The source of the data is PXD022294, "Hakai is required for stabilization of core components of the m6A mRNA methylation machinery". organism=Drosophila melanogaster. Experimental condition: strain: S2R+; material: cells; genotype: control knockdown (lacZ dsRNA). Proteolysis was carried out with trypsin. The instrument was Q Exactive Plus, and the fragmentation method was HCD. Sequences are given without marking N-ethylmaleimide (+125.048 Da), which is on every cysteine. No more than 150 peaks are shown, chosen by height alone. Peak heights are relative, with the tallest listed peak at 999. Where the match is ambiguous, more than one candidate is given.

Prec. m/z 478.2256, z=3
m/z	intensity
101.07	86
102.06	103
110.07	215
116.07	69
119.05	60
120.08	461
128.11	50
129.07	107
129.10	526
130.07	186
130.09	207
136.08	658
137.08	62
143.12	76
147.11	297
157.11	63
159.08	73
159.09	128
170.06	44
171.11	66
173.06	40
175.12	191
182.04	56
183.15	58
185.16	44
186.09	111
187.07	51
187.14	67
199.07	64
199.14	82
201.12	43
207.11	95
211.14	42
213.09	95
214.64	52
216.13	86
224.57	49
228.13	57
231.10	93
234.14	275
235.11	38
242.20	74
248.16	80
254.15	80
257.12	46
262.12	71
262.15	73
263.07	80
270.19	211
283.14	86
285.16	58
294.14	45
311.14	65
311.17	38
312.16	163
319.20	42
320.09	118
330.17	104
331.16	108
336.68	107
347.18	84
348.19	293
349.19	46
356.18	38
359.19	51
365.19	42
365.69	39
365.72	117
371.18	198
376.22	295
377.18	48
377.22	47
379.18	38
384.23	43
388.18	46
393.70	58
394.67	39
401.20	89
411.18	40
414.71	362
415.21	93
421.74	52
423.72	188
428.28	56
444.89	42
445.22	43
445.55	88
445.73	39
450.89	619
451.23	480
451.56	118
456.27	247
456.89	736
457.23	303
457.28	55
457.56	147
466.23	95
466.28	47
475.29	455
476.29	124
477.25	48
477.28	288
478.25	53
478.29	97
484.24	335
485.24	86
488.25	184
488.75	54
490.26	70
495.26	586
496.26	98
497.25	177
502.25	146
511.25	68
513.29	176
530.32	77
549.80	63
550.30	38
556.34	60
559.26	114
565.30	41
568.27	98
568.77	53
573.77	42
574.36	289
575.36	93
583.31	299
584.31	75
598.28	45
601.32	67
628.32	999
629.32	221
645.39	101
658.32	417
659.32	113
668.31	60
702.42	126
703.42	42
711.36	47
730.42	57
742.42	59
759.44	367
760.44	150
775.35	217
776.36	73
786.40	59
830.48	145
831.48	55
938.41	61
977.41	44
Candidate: RLWGDM[Oxidation]YFNSK [99%]
Mods: oxidation on M6; Calculated monoisotopic mass: 1431.6605 Da; Error: -3.9 ppm; Explained intensity: 41%; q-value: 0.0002; Precursor neutral mass: 1431.655 Da; Residues whose order the peaks leave open: R1-L2
Marked peaks: b5 (628.32), parent-CH4SO+++ (456.89), imm(Y) (136.08), y4 (495.26), y1-H2O (129.10), imm(F) (120.08), y5 (658.32), parent-CH4SO+++ isotope (457.23), y1 (147.11), y3 (348.19), y2 (234.14), b3 (456.27), b5 isotope (629.32), b6 (775.35), b2 (270.19), y1-NH3 (130.09), b4 (513.29), parent-CH4SO+++ 2nd isotope (457.56), imm(W) (159.09), int. GDM[Oxidation] (320.09), y5 isotope (659.32), y3-NH3 (331.16), y4 isotope (496.26), y2-H2O (216.13), a2 (242.20), b6 isotope (776.36), imm(Y) isotope (137.08), b7 (938.41), a3 (428.28), b3 isotope (457.28), b6-CH4SO (711.36), y3 isotope (349.19), b6++ (388.18), y8 (977.41), y6-NH3++ (394.67), b6-H2O++ (379.18)